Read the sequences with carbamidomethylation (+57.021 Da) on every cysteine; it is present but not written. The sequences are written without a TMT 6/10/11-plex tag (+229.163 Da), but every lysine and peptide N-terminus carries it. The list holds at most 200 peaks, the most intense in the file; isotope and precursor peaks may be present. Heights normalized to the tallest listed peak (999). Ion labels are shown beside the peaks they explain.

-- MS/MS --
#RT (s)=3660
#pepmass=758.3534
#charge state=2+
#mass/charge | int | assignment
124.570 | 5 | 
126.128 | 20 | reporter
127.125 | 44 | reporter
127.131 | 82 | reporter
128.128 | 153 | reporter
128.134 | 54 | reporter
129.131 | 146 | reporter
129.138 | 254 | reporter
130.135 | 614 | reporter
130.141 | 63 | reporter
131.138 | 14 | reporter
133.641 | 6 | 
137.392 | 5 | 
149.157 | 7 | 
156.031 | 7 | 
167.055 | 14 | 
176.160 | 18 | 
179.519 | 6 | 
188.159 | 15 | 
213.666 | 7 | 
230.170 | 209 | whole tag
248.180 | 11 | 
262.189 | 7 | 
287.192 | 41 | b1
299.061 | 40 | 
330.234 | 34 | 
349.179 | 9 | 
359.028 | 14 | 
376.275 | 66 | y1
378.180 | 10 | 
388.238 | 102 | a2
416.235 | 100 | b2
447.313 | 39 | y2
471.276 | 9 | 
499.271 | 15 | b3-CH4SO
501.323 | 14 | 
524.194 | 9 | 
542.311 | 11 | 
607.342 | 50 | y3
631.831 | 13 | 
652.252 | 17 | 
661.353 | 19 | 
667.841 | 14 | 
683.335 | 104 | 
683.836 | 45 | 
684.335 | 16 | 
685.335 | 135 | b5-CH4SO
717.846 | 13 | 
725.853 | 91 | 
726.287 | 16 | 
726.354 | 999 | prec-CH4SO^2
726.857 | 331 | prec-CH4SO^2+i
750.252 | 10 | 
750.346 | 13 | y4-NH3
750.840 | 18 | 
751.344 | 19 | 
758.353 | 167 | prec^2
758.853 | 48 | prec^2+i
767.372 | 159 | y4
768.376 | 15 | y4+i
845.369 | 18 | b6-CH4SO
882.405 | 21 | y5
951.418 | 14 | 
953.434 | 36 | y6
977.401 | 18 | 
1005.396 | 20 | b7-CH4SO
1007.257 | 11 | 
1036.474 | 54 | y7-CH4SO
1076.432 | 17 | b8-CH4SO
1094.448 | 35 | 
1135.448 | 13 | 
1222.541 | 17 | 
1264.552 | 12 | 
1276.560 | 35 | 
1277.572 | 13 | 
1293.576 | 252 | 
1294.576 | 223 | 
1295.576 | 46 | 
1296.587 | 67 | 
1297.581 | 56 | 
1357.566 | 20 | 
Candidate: GEM[Oxidation]ADCCAK
Assignment confidence: secure
Not ruled out: none
Formula: C54[13C]8H104N14[15N]2O21S3 | Theoretical neutral mass: 1514.6933 Da | Explained intensity: 73% | Bond coverage: 8 of 8 | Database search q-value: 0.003 | Organism: Homo sapiens | Precursor neutral mass: 1514.692 Da

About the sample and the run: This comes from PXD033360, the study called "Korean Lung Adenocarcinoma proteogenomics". Source organism: Homo sapiens. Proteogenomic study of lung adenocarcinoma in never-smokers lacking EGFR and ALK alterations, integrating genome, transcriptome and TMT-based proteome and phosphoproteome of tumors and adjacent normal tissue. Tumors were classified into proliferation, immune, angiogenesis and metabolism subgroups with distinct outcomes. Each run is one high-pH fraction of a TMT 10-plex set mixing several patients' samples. Recorded for this sample: material: lung tissue; clinical group: never-smoker lung adenocarcinoma without EGFR or ALK alteration; extract: tryptic peptides, high-pH reversed-phase fraction, global proteome; fraction: 12. The protease here was trypsin. The mass spectrometer used was Q Exactive, with HCD as the fragmentation method.